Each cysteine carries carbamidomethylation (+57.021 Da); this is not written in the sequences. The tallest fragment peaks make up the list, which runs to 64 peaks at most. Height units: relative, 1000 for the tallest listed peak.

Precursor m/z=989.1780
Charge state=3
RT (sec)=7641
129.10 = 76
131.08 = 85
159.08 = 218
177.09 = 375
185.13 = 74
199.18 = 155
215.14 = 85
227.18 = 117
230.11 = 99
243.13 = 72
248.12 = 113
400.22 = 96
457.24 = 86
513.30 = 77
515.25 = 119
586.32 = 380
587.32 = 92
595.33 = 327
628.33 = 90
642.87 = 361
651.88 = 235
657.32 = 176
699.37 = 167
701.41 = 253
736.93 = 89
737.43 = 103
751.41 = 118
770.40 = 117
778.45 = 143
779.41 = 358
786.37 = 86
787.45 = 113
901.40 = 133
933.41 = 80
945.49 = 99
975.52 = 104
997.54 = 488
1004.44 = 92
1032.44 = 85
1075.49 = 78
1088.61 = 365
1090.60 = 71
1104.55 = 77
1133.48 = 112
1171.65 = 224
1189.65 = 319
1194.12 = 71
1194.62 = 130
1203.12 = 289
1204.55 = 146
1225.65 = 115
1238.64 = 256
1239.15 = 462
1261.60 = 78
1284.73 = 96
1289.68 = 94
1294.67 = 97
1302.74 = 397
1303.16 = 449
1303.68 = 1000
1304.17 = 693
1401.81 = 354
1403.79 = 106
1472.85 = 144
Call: ILTEANHPLVTLVATMDEAADKAAELASA
Est. probability: 99%
PTMs: none | Molecular formula: C128H213N33O45S | Intensity explained: 61% | Bond coverage: 14 of 28 | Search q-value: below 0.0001 | Species: Mycobacterium tuberculosis
Assigned peaks: y2-H2O at 159.08, y2 at 177.09, internal LA at 185.13, a2 at 199.18, internal LT at 215.14, b2 at 227.18, y3-H2O at 230.11, internal EL at 243.13, y3 at 248.12, internal KAAE at 400.22, b11-H2O(2+) at 586.32, b11(2+) at 595.33, b12-H2O(2+) at 642.87, b12(2+) at 651.88, b13(2+) at 701.41, b14(2+) at 736.93, b14(2+) 13C at 737.43, a7 at 751.41, b15-H2O(2+) at 778.45, b7 at 779.41, b15(2+) at 787.45, b10 at 1088.61, b11-H2O at 1171.65, b11 at 1189.65, b23-H2O(2+) at 1194.12, b23-NH3(2+) at 1194.62, b23(2+) at 1203.12, b24(2+) at 1238.64, b24(2+) 13C at 1239.15, y13 at 1261.60, b12-H2O at 1284.73, b12 at 1302.74, b25(2+) at 1303.16, b13 at 1401.81, b14 at 1472.85

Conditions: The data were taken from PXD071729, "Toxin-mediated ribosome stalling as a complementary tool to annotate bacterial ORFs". Organism: Mycobacterium tuberculosis H37Rv. Peptides were produced with trypsin as the protease. Mass spectrometer used: Orbitrap Eclipse.